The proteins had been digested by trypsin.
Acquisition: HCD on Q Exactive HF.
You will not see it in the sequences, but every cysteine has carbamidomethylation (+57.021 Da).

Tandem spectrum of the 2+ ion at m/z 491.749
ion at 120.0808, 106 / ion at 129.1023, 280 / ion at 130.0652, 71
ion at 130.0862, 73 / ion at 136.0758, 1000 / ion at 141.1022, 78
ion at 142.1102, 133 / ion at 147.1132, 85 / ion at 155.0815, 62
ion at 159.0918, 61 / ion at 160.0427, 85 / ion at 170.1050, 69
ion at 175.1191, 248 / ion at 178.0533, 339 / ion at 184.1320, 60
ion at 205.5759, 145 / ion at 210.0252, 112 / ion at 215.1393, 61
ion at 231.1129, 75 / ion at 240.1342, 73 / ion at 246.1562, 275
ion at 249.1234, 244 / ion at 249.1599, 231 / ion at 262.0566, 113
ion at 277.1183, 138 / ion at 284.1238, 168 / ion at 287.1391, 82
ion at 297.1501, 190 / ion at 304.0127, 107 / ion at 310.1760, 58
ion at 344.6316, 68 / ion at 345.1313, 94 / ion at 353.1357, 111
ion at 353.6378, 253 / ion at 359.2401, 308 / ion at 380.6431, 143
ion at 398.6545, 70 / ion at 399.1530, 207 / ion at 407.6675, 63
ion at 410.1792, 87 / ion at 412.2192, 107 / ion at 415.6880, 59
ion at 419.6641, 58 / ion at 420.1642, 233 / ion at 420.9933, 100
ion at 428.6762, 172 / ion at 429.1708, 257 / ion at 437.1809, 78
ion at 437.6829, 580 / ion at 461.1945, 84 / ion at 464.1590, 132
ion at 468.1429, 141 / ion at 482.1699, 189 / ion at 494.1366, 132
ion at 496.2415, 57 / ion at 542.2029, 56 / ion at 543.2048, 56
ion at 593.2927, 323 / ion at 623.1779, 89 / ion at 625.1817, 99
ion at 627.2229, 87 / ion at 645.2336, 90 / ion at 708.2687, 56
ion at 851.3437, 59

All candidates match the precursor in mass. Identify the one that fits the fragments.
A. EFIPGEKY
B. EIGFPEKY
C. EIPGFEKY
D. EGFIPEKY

Choice A (EFIPGEKY). b and y ion matches: 5 for A, 1 for B, 1 for C and 1 for D.

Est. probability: 98%
Labelled peaks: 310.1760 (y2+) | 496.2415 (y4+) | 593.2927 (y5+) | 297.1501 (y5++) | 277.1183 (b2+) | 249.1234 (a2+) | 284.1238 (int(PGE)) | 412.2192 (int(PGEK)) | 120.0808 (F immonium) | 136.0758 (Y immonium)